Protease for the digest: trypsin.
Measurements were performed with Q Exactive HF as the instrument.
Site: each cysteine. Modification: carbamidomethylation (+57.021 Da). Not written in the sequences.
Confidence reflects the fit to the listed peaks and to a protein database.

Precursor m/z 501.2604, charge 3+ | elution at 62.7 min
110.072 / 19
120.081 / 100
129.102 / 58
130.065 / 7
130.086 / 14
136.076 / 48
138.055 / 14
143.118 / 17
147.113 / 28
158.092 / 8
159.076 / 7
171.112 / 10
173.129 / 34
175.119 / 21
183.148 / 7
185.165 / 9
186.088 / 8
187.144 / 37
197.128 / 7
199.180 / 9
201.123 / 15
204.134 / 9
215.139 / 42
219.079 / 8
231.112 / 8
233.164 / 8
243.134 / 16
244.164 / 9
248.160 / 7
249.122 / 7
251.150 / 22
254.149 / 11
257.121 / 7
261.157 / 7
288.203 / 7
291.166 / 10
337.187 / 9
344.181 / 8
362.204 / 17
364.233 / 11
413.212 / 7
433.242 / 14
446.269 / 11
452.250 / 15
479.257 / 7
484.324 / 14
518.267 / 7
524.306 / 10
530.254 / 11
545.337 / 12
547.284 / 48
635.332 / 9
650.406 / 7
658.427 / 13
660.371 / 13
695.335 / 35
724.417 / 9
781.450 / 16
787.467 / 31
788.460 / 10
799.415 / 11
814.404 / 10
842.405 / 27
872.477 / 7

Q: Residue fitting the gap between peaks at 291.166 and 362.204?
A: Measured gap 71.038 versus residue mass 71.037: a match to alanine (A).

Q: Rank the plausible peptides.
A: LHIDTDFLNAAGSK
Assignment confidence: 0.99

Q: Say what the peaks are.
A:
immonium H 110.072
immonium F 120.081
y1-H2O+ 129.102
y1-NH3+ 130.086
y1+ 147.113
b2+ 251.150
y3+ 291.166
y4+ 362.204
b3+ 364.233
y5+ 433.242
b4+ 479.257
y6-NH3+ 530.254
y6+ 547.284
y7+ 660.371
b6+ 695.335
a7+ 814.404
b7+ 842.405
Likely co-fragmented peptide: TLEIVSLAR (2+), giving y1+ 175.119, b2+ 215.139, b3+ 344.181, y4+ 446.269, y5+ 545.337, y6+ 658.427, y7+ 787.467